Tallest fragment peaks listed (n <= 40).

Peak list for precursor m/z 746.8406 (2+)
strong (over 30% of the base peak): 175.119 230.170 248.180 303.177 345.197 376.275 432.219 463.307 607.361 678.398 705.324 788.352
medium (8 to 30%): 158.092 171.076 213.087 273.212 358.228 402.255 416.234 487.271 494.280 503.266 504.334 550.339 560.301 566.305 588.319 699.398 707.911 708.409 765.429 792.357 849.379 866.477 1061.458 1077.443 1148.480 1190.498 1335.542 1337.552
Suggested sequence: (tmt)-DASSDSGPDEQR [0.99]
Modifications: a TMT 6/10/11-plex tag on the N-terminus; Elemental formula: C55[13C]4H94N17[15N]O27; Precursor error: +1.7 ppm; Matched intensity: 55%; Bond coverage: 9 of 11; Source protein: LD37516p (Dmel\CG11771, Q9VC06); Location: 159-170; Taxon: Drosophila melanogaster; Measured neutral mass: 1491.667 Da; Order not fixed by the main ion series: S4-D5, P8-D9
Labelled peaks: y1-NH3+ = 158.09, y1+ = 175.12, internal-PD = 213.09, whole tag = 230.17, y2+ = 303.18, b1+ = 345.20, b2+ = 416.23, y3+ = 432.22, b3+ = 503.27, b5+ = 705.32, y7+ = 788.35, b6+ = 792.36, b7+ = 849.38, b9+ = 1061.46, y10+ = 1077.44, y11+ = 1148.48, b10+ = 1190.50

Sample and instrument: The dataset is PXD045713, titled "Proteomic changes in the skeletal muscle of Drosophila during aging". The origin of the sample is Drosophila melanogaster. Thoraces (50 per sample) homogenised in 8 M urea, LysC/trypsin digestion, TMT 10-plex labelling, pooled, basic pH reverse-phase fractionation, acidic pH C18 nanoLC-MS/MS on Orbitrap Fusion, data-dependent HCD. The proteins were cleaved with trypsin. Instrument: Orbitrap Fusion; fragmentation: HCD.